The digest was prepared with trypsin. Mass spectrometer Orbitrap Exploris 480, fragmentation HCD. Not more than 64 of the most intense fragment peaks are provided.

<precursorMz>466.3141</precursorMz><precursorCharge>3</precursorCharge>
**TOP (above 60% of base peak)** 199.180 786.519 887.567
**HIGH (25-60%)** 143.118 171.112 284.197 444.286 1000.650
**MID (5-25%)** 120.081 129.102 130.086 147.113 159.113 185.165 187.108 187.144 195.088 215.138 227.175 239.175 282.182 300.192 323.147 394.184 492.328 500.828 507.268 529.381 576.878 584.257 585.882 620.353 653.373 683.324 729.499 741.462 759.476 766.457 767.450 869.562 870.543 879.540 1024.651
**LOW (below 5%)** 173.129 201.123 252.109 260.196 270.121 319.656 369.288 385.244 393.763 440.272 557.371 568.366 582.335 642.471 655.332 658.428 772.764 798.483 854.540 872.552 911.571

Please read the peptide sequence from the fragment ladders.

The precursor at m/z 466.3141, charge 3+, has a neutral mass of 1395.920 Da.

The y ions, taken from the C-terminus, build up from water plus a proton (19.018):
y1 147.113: +128.095 = K
y2 260.196: +113.083 = L/I
y4 529.381: +269.185 = a gap that may be L/I + R (this step gives no order)
y5 642.471: +113.090 = L/I
y6 729.499: +87.028 = S
y7 786.519: +57.020 = G
y8 887.567: +101.048 = T
y9 1000.650: +113.083 = L/I
Going from the last y ion to the whole peptide (MH+): 396.28 = residues left unassigned

Stepping through the b ions from the N-terminus, beginning from a proton (1.007):
b2 227.175: +226.168 = possibly L/I + L/I
b3 284.197: +57.022 = G
b? 1024.651: +740.454 = residues left unassigned
Last b ion to MH+ minus water: 354.27 = residues left unassigned

Joining the ladders at b 284.197 and y 1000.650: 113.09 = L/I
Joining the ladders at b 1024.651 and y 529.381: 156.10 = R
Joining the ladders at b 1024.651 and y 260.196: 113.09 = L/I

Partial sequence: <226.168>GLLTGSLRLLK. Each L may be isoleucine.

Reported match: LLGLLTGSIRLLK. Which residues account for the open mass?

Gap 226.168 -> LL (226.168)
Total: 1395.918 Da calculated, 1395.920 Da from the precursor.

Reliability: 99%
Annotated peaks:
129.10 → y1-H2O
130.09 → y1-NH3
143.12 → internal LG-CO
147.11 → y1
171.11 → internal LG
173.13 → internal SI-CO
187.14 → y3^2
199.18 → a2
201.12 → internal SI
215.14 → internal LT
227.18 → b2
260.20 → y2
284.20 → b3
385.24 → internal GLLT
393.76 → y7^2
444.29 → y8^2
500.83 → y9^2
529.38 → y4
557.37 → y10^2
576.88 → y11-H2O^2
585.88 → y11^2
642.47 → y5
729.50 → y6
786.52 → y7
869.56 → y8-H2O
870.54 → y8-NH3
887.57 → y8
1000.65 → y9
1024.65 → b10